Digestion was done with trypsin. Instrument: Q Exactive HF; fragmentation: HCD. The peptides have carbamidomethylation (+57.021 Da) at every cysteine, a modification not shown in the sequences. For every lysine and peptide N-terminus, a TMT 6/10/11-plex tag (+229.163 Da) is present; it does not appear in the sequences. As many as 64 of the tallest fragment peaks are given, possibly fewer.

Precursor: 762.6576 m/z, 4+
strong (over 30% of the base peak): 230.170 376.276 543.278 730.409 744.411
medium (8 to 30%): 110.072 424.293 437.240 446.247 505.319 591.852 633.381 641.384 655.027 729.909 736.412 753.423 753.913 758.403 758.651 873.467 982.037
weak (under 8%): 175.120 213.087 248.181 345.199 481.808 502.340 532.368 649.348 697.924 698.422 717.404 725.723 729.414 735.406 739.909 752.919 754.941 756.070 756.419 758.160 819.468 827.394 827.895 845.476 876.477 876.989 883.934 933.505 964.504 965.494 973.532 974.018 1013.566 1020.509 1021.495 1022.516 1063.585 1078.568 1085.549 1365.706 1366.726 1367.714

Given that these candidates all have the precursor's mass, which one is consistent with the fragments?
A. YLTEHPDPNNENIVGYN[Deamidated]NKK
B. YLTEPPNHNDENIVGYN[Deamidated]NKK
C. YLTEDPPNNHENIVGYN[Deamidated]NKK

A, peptide YLTEHPDPNNENIVGYN[Deamidated]NKK.

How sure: highly likely, 95%
Peak assignments: {"y1": 376.276, "b7^2": 543.278, "whole tag": 230.170, "y13^2": 982.037, "b4": 736.412, "b5": 873.467, "y3^2": 424.293, "imm. H": 110.072, "y7^2": 641.384, "y13^3": 655.027, "parent-NH3^4": 758.403, "parent-NH3^4 M+1": 758.651, "y6^2": 591.852, "b5^2": 437.240, "y15^3": 725.723, "b7": 1085.549, "y9^2": 754.941, "a5": 845.476, "b12^2 M+1": 827.895, "y13-NH3^2": 973.532, "y10^2": 819.468, "y12^2": 933.505, "y8^2 M+1": 698.422, "b12^2": 827.394, "y4^2": 481.808, "parent-H2O^4": 758.160, "y8^2": 697.924, "b13^2": 883.934}